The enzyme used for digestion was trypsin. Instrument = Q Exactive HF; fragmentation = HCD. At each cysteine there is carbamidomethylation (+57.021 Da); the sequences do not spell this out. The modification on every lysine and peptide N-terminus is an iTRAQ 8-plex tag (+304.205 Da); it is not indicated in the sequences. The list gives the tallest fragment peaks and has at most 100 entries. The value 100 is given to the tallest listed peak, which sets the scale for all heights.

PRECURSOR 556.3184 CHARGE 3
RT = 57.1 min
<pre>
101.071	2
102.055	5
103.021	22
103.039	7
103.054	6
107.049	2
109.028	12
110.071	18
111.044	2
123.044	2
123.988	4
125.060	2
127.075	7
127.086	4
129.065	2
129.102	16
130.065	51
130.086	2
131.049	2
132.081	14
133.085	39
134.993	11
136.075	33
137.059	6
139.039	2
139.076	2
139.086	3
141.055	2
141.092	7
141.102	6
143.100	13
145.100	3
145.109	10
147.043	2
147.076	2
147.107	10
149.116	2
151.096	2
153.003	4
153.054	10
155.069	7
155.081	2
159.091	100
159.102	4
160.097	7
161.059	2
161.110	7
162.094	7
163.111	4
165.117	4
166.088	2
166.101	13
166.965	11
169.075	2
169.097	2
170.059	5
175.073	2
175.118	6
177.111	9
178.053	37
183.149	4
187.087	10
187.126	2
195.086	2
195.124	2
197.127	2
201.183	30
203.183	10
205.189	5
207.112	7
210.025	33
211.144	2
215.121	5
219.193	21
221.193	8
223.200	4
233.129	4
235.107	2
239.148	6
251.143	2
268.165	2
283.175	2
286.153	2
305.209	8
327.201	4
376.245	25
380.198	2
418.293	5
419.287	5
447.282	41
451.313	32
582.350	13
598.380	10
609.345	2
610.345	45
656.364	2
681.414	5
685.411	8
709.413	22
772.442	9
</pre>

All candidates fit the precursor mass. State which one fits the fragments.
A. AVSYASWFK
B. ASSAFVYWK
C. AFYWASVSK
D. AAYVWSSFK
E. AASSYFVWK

Best fit: D
Matched ions (b and y): 3 for A, 2 for B, 2 for C, 8 for D and 3 for E.

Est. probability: 99%
Explained peaks: Y immonium at 136.075; W immonium at 159.091; W immonium 13C at 160.097; intact tag at 305.209; b1 at 376.245; a2 at 419.287; b2 at 447.282; y1 at 451.313; a3 at 582.350; y2 at 598.380; b3 at 610.345; a4 at 681.414; y3 at 685.411; b4 at 709.413; y4 at 772.442